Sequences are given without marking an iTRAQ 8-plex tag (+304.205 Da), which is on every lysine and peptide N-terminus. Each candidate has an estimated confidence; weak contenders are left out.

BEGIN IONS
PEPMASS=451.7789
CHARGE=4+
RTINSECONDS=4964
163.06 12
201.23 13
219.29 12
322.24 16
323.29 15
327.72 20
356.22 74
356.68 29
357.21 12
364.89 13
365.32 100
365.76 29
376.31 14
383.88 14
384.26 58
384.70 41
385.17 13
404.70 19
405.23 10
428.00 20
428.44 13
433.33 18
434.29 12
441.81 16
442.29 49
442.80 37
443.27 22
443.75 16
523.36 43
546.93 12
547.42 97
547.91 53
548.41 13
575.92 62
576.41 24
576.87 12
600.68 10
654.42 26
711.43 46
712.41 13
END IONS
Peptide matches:
- AFMGPLKK (confidence 0.98)
Mods: only the fixed ones | Precursor error: -19.0 ppm | Bonds covered: 6 of 7 | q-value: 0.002 | Precursor neutral mass: 1803.086 Da
Fragment annotation:
356.22 → b4^2+
365.32 → y4^3+
376.31 → b1
384.26 → y5^3+
404.70 → b5^2+
433.33 → y1-H2O
442.29 → y2^2+
523.36 → b2
547.42 → y4^2+
575.92 → y5^2+
654.42 → b3
711.43 → b4
712.41 → b4 iso1

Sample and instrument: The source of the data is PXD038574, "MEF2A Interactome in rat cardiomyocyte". Species of origin: Rattus norvegicus. Recorded for this sample: strain: Sprague Dawley; material: primary neonatal cardiomyocytes; treatment: anti-Flag immunoprecipitation; medium: DMEM/F12 with 10% fetal bovine serum; mixed conditions: 3 Flag-MEF2A transfected and 3 non-transfected control IPs. Digestion of the proteins employed trypsin. Instrument: Orbitrap Fusion, CID. Fragment masses are of low resolution, good to about 0.5 m/z.